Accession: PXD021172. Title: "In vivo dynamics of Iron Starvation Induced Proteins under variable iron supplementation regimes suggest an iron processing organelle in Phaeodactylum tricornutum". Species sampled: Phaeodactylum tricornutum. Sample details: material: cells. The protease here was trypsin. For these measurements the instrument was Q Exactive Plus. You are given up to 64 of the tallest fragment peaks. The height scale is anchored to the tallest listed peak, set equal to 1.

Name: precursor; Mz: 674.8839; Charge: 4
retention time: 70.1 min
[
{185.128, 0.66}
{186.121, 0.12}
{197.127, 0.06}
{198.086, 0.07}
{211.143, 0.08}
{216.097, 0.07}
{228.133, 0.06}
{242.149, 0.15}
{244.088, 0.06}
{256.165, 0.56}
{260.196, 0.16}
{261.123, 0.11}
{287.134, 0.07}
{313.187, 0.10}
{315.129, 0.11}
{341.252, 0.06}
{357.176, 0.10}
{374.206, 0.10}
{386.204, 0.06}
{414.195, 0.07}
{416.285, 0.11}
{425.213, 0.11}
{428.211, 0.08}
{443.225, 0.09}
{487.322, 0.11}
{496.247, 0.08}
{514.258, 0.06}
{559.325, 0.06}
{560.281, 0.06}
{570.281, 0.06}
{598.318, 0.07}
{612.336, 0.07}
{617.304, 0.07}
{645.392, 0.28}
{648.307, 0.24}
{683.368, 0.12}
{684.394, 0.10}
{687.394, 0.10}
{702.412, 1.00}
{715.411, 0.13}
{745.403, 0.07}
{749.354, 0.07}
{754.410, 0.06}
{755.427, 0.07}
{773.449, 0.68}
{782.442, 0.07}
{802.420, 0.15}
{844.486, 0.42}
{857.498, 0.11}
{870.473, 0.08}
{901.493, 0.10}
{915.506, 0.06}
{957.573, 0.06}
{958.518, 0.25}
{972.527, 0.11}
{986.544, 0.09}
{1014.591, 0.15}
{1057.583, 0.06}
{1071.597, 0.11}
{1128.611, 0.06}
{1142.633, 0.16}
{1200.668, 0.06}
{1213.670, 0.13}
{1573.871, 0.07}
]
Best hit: ALALGADAVGVGKPYLWGLAAGGTAGVIK
How sure: 99%
PTMs: none
Calculated monoisotopic mass: 2695.5061 Da
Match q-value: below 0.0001
Protein: FMN hydroxy acid dehydrogenase domain-containing protein (PTTT1_LOCUS47036, A0A8J9SF58)
Position in protein: 296-324
Neutral mass: 2695.506 Da
Peak annotations:
[
{185.128, 0.66} = b(2)+
{186.121, 0.12} = internal-GK
{197.127, 0.06} = ?
{198.086, 0.07} = ?
{211.143, 0.08} = ?
{216.097, 0.07} = ?
{228.133, 0.06} = internal-AVG
{242.149, 0.15} = internal-ALG
{244.088, 0.06} = ?
{256.165, 0.56} = b(3)+
{260.196, 0.16} = y(2)+
{261.123, 0.11} = internal-PY
{287.134, 0.07} = internal-AGGT
{313.187, 0.10} = internal-ALGA
{315.129, 0.11} = internal-GADA
{341.252, 0.06} = y(3)-H2O+
{357.176, 0.10} = internal-LGAD
{374.206, 0.10} = internal-PYL
{386.204, 0.06} = ?
{414.195, 0.07} = ?
{416.285, 0.11} = y(4)+
{425.213, 0.11} = ?
{428.211, 0.08} = ?
{443.225, 0.09} = ?
{487.322, 0.11} = y(5)+
{496.247, 0.08} = ?
{514.258, 0.06} = ?
{559.325, 0.06} = ?
{560.281, 0.06} = internal-PYLW
{570.281, 0.06} = ?
{598.318, 0.07} = ?
{612.336, 0.07} = b(7)+
{617.304, 0.07} = internal-PYLWG
{645.392, 0.28} = y(7)+
{648.307, 0.24} = ?
{683.368, 0.12} = b(8)+
{684.394, 0.10} = ?
{687.394, 0.10} = ?
{702.412, 1.00} = y(8)+
{715.411, 0.13} = ?
{745.403, 0.07} = ?
{749.354, 0.07} = ?
{754.410, 0.06} = ?
{755.427, 0.07} = ?
{773.449, 0.68} = y(9)+
{782.442, 0.07} = b(9)+
{802.420, 0.15} = ?
{844.486, 0.42} = y(10)+
{857.498, 0.11} = ?
{870.473, 0.08} = b(18)++
{901.493, 0.10} = ?
{915.506, 0.06} = ?
{957.573, 0.06} = y(11)+
{958.518, 0.25} = ?
{972.527, 0.11} = ?
{986.544, 0.09} = ?
{1014.591, 0.15} = y(12)+
{1057.583, 0.06} = ?
{1071.597, 0.11} = ?
{1128.611, 0.06} = ?
{1142.633, 0.16} = ?
{1200.668, 0.06} = y(13)+
{1213.670, 0.13} = ?
{1573.871, 0.07} = y(16)+
]
Probable second peptide in the scan: GASEGAGLGNAFLSHIAAVDGIYHLVR (4+, m/z 674.61): 216.097 -> b(3)+, 687.394 -> y(5)+, 857.498 -> y(7)+, 972.527 -> y(8)+, 1071.597 -> y(9)+, 1142.633 -> y(10)+, 1213.670 -> y(11)+